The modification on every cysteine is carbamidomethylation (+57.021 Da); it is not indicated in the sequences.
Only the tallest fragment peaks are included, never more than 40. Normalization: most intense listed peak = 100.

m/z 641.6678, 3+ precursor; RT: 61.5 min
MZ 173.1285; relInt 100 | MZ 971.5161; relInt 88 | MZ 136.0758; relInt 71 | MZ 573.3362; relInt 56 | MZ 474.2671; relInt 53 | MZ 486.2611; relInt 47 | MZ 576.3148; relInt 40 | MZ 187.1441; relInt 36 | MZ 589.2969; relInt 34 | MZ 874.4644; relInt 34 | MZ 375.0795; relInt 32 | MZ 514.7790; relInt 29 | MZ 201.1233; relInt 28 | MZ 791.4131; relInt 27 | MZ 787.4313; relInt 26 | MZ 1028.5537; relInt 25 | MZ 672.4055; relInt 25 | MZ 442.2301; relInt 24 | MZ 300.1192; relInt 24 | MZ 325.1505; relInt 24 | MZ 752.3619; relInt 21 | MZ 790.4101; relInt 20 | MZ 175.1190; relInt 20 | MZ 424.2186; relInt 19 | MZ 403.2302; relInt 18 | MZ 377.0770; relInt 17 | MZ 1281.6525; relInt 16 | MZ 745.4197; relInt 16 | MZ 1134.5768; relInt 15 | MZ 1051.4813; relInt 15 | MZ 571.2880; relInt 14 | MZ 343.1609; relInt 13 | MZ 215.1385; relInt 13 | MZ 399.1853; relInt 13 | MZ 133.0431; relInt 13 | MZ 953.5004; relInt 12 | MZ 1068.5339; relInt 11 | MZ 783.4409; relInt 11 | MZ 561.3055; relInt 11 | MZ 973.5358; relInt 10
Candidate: SIPGSTVFYPSDVVAVER (confidence 0.99)
Mods: none | Molecular formula: C87H135N21O28 | Theoretical neutral mass: 1921.9785 Da | Error: +1.6 ppm | Explained intensity: 66% | Bonds covered: 12 of 17 | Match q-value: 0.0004 | Source protein: transketolase (PSYICH_LOCUS14143, A0A9P0DD90) | Observed mass: 1921.982 Da
Peak annotations:
136.0758	imm(Y)
173.1285	a2
175.1190	y1
201.1233	b2
300.1192	PSD internal
343.1609	PGST internal
399.1853	PSDV internal
403.2302	y3
424.2186	b5-H2O
442.2301	b5
474.2671	y4
486.2611	y9²⁺
573.3362	y5
589.2969	PGSTVF internal
672.4055	y6
787.4313	y7
874.4644	y8
953.5004	y9-H2O
971.5161	y9
1134.5768	y10
1281.6525	y11

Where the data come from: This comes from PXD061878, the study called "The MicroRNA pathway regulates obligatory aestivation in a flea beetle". The sample was obtained from Psylliodes chrysocephalus. Sample conditions: material: whole body, adult females (pool of 4). Enzyme: trypsin. Note that the data were acquired on Q Exactive with HCD fragmentation.